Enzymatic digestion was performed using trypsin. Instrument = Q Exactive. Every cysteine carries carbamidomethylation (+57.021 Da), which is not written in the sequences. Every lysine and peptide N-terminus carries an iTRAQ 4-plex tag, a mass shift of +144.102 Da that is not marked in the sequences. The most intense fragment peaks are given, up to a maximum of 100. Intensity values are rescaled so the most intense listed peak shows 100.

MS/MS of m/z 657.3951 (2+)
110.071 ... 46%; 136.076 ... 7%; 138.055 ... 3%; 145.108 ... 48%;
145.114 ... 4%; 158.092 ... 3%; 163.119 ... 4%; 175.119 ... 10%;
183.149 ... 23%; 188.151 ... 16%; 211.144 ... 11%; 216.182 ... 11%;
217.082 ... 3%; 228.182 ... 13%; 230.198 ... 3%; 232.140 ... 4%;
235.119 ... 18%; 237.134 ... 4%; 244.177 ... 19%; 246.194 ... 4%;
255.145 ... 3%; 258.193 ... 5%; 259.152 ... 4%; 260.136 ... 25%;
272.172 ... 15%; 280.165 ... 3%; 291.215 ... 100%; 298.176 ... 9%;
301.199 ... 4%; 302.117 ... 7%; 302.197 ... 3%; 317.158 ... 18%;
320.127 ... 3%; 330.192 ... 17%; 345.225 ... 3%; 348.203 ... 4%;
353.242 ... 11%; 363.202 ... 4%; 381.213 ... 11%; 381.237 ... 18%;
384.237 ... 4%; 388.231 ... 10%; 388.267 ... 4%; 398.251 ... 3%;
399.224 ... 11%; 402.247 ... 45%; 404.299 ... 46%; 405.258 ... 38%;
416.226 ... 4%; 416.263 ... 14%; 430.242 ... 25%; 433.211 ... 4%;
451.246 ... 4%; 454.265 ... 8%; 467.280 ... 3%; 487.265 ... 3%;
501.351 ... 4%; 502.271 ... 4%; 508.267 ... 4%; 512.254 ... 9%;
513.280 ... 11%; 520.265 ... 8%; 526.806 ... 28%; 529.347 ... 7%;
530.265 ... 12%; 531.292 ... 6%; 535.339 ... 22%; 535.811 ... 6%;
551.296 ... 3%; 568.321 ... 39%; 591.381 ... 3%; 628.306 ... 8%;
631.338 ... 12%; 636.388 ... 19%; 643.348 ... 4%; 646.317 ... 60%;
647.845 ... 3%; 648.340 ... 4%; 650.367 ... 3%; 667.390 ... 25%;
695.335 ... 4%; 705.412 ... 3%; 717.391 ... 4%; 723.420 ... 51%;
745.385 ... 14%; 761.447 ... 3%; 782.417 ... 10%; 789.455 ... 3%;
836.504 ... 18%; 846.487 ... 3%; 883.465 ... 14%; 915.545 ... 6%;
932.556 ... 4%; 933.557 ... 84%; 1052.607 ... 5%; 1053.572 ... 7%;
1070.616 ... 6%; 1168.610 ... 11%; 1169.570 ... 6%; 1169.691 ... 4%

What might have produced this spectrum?
VHPISTMIK
Confidence in the match: secure

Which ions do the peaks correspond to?
291.215: y(1), 404.299: y(2), 535.339: y(3), 636.388: y(4), 723.420: y(5), 836.504: y(6), 933.557: y(7), 467.280: y(7)(2+), 1070.616: y(8), 535.811: y(8)(2+), 244.177: b(1), 381.237: b(2), 705.412: y(5)-H2O, 915.545: y(7)-H2O, 1052.607: y(8)-H2O, 526.806: y(8)-H2O(2+), 761.447: b(6)-H2O, 216.182: a(1), 353.242: a(2), 280.165: int(PIS-H2O), 298.176: int(PIS), 302.117: int(STM-H2O), 320.127: int(STM), 348.203: int(HPI), 399.224: int(PIST), 433.211: int(ISTM), 530.265: int(PISTM), 643.348: int(PISTMI), 110.071: imm. H, 145.108: intact tag

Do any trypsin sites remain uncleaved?
No missed sites.

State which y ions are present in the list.
y1, y2, y3, y4, y5, y6, y7 and y8.

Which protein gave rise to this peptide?
L-lactate dehydrogenase A chain (Ldha, P06151), residues 270 to 278.